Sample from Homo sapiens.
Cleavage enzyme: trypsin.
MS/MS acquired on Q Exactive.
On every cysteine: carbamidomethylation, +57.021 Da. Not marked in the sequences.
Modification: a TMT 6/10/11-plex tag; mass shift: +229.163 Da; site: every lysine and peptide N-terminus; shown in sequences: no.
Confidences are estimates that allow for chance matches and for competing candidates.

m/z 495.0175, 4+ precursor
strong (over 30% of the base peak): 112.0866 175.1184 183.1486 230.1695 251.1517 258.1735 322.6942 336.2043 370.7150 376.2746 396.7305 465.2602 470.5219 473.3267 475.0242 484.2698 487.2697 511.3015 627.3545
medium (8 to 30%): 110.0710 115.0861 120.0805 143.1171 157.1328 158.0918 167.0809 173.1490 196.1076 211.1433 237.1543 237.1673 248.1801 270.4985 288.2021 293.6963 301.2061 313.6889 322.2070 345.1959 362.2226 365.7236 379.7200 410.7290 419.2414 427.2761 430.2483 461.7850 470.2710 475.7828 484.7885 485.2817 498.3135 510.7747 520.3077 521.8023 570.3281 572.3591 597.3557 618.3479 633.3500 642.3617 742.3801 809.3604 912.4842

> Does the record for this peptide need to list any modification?
Yes - phosphorylation on S5.

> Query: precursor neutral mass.
M = (m/z − 1.00728) × 4 = 1976.041 Da.

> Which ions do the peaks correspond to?
370.72: b5-H3PO4++, 175.12: y1, 322.69: y5++, 230.17: intact tag, 258.17: y4++, 183.15: internal PL-CO, 336.20: b4++, 251.15: b2++, 465.26: y8++, 511.30: b8-H3PO4++, 484.27: b2-NH3, 112.09: immonium R-NH3, 627.35: y5-NH3, 470.52: parent-H3PO4++++, 419.24: b6-H3PO4++, 618.35: b10-H3PO4++, 475.78: b7-H3PO4++, 313.69: y5-H2O++, 521.80: y9++, 570.33: y10++, 742.38: y6-NH3, 498.31: y4-NH3, 211.14: internal PL, 427.28: y3-NH3, 345.20: b1, 633.35: y12-H3PO4++, 470.27: internal EALR, 158.09: y1-NH3, 912.48: y8-NH3, 597.36: b3-NH3

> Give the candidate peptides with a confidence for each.
1. DRLGS[+79.9663]PLAVDEALRR, very strong

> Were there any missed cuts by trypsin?
n = 2; after R2 and R14.

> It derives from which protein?
[F-actin]-monooxygenase MICAL3 (MICAL3, Q7RTP6), residues 1306 to 1320.

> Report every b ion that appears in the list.
b1, b2 and b4.